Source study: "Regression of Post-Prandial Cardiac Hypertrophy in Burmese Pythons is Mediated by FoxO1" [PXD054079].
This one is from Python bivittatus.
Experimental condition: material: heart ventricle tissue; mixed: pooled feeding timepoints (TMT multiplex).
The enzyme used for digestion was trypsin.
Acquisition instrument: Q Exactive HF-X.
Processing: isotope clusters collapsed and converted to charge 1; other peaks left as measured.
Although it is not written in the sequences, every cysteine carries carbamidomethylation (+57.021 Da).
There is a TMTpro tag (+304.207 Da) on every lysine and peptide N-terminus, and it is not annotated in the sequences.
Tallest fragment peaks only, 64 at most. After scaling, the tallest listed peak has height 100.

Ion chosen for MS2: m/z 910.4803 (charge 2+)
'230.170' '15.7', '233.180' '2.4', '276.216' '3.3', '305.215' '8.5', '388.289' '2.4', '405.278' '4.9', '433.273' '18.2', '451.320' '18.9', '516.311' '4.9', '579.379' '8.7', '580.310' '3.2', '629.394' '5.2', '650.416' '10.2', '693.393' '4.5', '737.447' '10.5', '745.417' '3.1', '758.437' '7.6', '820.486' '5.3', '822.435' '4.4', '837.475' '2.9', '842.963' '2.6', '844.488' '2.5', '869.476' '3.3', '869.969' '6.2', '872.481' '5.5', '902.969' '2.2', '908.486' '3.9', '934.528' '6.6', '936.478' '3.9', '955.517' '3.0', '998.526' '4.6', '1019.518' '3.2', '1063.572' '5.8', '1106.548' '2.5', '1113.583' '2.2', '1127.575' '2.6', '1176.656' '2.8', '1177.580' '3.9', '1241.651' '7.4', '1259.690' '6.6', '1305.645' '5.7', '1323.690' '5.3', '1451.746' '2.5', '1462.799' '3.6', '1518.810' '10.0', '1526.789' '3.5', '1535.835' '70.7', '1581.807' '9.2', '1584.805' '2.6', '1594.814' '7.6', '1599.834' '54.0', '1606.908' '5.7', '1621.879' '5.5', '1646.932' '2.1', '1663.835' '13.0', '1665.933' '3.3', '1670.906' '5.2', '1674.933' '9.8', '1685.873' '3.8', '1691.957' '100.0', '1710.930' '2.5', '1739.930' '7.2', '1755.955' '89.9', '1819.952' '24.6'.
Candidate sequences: {"QM[Oxidation]LENM[Oxidation]SAQK": "90%"}
Mass error: -0.2 ppm
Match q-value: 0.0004
Protein: Synaptopodin 2-like protein (SYNPO2L, A0A9F2WL63)
Residues: 359-368
Measured neutral mass: 1818.946 Da
Fragment ions: 305.215 = whole tag, 405.278 = a(1), 433.273 = b(1), 451.320 = y(1), 516.311 = b(2)-CH4SO, 579.379 = y(2), 580.310 = b(2), 629.394 = b(3)-CH4SO, 650.416 = y(3), 693.393 = b(3), 737.447 = y(4), 758.437 = b(4)-CH4SO, 820.486 = y(5)-CH4SO, 822.435 = b(4), 872.481 = b(5)-CH4SO, 908.486 = a(5), 934.528 = y(6)-CH4SO, 936.478 = b(5), 998.526 = y(6), 1019.518 = b(6)-CH4SO, 1063.572 = y(7)-CH4SO, 1106.548 = b(7)-CH4SO, 1127.575 = y(7), 1176.656 = y(8)-CH4SO, 1177.580 = b(8)-CH4SO, 1305.645 = b(9)-CH4SO, 1323.690 = y(9)-CH4SO, 1819.952 = precursor